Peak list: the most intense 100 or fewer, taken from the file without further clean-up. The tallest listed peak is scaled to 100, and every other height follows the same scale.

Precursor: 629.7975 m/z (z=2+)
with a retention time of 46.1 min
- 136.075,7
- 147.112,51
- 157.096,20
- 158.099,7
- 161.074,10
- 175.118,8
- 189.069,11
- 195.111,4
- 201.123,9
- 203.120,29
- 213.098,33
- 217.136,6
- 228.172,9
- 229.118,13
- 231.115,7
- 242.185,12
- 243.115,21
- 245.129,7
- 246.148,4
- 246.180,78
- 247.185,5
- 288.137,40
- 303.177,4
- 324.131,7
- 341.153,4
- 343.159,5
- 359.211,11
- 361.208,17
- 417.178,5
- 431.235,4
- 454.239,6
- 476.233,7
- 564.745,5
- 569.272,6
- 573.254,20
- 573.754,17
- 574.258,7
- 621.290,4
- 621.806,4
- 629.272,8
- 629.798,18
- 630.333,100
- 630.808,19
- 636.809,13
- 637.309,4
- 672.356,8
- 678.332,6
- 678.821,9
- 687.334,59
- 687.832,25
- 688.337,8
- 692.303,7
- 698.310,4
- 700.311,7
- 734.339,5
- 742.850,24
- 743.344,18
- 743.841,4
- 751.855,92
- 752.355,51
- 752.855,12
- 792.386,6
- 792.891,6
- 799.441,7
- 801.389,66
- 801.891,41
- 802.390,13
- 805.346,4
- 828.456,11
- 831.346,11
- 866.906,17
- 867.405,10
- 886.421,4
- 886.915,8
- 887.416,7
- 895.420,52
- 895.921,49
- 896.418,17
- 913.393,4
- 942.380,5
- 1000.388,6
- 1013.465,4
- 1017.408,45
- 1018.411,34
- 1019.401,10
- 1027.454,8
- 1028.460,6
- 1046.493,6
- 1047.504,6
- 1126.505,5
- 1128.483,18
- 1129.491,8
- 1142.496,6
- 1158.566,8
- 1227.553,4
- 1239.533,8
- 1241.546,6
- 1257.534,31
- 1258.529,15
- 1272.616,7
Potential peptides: {"LKGEMMDLQHG": "99%"}
Calculated mass: 1257.5846 Da
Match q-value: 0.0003
Precursor neutral mass: 1257.580 Da
Specificity: one end was not made by the enzyme
Labelled peaks:
213.098: y2
242.185: b2
324.131: y3-NH3
341.153: y3
454.239: y4
564.745: y10-NH3²⁺
569.272: y5
573.254: y10²⁺
573.754: y10²⁺+i
574.258: y10²⁺+2i
621.290: precursor-NH3²⁺
629.798: precursor²⁺
700.311: y6
805.346: b7
831.346: y7
942.380: y8-H2O
1000.388: y9-NH3
1017.408: y9
1018.411: y9+i
1046.493: b9
1047.504: b9+i
1128.483: y10-NH3
1129.491: y10-NH3+i

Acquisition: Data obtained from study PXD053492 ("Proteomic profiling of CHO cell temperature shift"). Organism: Cricetulus griseus. The sample: strain: CHO-K1 (monoclonal antibody producing); material: cells; medium: SFM-II; treatment: temperature shift to 31 °C. enzyme=trypsin. Tandem mass spectra were obtained on Orbitrap Eclipse by means of HCD fragmentation.